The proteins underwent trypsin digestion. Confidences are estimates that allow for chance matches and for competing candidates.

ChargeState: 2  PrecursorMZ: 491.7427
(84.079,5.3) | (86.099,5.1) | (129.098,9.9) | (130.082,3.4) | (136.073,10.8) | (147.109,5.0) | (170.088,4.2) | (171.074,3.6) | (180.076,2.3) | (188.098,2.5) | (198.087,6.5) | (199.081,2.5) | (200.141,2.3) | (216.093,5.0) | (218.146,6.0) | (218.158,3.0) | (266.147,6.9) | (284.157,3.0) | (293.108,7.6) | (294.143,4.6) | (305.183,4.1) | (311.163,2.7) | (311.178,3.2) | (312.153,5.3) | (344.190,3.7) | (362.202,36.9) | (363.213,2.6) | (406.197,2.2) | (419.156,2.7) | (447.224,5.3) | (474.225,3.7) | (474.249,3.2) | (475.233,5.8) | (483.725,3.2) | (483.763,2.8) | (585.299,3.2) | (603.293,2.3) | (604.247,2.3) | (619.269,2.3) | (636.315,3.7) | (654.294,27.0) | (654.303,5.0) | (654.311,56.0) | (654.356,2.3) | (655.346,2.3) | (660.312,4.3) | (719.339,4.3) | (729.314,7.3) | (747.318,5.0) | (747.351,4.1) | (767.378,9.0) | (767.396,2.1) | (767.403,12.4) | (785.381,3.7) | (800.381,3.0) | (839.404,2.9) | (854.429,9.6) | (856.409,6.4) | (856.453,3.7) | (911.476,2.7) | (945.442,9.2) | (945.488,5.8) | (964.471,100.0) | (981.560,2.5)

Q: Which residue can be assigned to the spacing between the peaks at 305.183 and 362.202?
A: The step is 57.019; glycine (G) has residue mass 57.021 and matches it.

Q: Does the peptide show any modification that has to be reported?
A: No reportable modification.

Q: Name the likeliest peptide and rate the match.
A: QSIYEGSAK (prob. 0.99)

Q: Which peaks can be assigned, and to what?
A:
* 86.10 = immonium L/I
* 198.09 = b2-H2O
* 200.14 = y2-H2O
* 305.18 = y3
* 312.15 = b3-NH3
* 344.19 = y4-H2O
* 362.20 = y4
* 406.20 = int(IYE)
* 474.23 = y5-NH3
* 654.31 = y6
* 767.40 = y7
* 854.43 = y8

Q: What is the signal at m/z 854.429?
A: For m/z 854.429, the assignment is y8: the last 8 residues (SIYEGSAK), charge 1+.